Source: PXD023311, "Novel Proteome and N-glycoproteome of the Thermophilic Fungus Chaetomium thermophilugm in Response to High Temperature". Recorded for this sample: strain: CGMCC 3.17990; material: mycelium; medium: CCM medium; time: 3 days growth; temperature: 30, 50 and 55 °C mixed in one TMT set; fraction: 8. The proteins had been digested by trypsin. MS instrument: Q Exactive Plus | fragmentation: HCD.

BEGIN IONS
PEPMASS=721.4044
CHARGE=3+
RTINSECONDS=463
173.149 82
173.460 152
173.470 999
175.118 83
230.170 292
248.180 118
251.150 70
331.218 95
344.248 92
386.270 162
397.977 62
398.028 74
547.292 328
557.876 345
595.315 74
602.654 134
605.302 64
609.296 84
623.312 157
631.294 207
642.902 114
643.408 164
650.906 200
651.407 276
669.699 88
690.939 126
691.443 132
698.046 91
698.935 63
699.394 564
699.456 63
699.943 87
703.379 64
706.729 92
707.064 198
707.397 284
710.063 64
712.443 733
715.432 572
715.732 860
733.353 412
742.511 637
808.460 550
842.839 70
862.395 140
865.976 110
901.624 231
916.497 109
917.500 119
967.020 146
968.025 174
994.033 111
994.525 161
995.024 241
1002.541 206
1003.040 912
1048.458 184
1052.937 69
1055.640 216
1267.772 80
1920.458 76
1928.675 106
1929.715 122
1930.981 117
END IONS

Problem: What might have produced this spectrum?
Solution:
  (tmt)-TTDADEGEGRPAK(tmt)K(tmt) [secure]

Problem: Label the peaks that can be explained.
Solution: whole tag = 230.17 | b1 = 331.22 | b3 = 547.29 | y6^2 = 557.88 | b10^2 = 631.29 | y8^2 = 650.91 | y8^2 M+1 = 651.41 | y9^2 = 715.43 | precursor-17^3 = 715.73 | b5 = 733.35 | y11^2 = 808.46 | b6 = 862.40 | y12^2 = 865.98 | y4 = 901.62 | y13^2 = 916.50 | b8 = 1048.46

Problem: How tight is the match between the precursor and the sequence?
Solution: The deviation from the calculated m/z of 721.4055 is -1.6 ppm.

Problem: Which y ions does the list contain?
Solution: y4, y6, y8, y9, y11, y12 and y13.

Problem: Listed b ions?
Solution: b1, b3, b5, b6, b8 and b10.